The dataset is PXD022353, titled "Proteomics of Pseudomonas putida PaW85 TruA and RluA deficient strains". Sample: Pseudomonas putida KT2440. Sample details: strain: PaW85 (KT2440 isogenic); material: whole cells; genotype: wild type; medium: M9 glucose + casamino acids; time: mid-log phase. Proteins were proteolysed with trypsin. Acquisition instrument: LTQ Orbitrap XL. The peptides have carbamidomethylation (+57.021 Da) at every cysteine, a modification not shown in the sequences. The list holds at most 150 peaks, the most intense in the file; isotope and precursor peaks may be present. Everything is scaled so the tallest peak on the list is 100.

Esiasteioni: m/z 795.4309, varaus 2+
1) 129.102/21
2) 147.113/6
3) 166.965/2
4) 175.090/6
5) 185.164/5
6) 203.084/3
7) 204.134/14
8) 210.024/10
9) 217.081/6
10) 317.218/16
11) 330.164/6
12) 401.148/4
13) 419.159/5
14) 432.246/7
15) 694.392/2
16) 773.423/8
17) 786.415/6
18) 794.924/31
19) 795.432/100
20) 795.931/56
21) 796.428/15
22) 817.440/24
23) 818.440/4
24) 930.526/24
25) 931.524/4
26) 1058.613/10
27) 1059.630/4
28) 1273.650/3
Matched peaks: 147.113 y1+ +K; 204.134 y2+ +G; 317.218 y3+ +L; 432.246 y4+ +D; 817.440 y9+; 930.526 y10+ +L; 1058.613 y11+ +K; 694.392 y14++ +SEL; 203.084 b2+ +AM; 419.159 b4+ +SE; 773.423 b7+ +LKL; 1273.650 b13+; 129.102 y1-H2O+; 401.148 b4-H2O+; 175.090 a2+; 795.432 precursor++; 217.081 int(SE); 330.164 int(SEL); 795.931 precursor++ isotope; 796.428 precursor++ 2nd isotope; 818.440 y9+ isotope; 931.524 y10+ isotope
Assignment: AMSELKLGAASVDLGK [0.99]
Monoisotopic mass: 1588.8494 Da
Error: -1.4 ppm
Share of listed intensity explained: 86%
Backbone bonds with an ion: 9 of 15
Order not shown by the fragments: A1-M2, S3-E4, G8-V12